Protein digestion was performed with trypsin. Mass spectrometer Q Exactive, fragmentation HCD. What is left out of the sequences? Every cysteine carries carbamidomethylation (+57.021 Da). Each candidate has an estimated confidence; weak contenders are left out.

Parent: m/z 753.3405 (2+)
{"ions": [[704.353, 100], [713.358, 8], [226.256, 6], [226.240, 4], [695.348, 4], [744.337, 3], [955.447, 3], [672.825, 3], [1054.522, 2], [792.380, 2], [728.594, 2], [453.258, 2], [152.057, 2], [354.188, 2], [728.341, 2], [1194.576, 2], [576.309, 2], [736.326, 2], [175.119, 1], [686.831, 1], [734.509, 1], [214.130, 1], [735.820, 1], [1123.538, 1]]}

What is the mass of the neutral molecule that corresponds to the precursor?
Applying (m/z − 1.00728) × 2 yields 1504.666 Da.

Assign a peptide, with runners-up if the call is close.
{"GRAS[+79.9663]VYSEVQSSR": 0.99}

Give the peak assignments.
  175.119 y1
  576.309 y5
  792.380 y7
  955.447 y8
  1054.522 y9
  214.130 b2
  1123.538 y10-H3PO4
  1194.576 y11-H3PO4
  354.188 b4-H3PO4
  453.258 b5-H3PO4
  704.353 precursor-H3PO4^2
  744.337 precursor-H2O^2

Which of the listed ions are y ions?
y1, y5, y7, y8 and y9.

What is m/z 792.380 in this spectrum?
For m/z 792.380, the assignment is y7: the last 7 residues (SEVQSSR), charge 1+.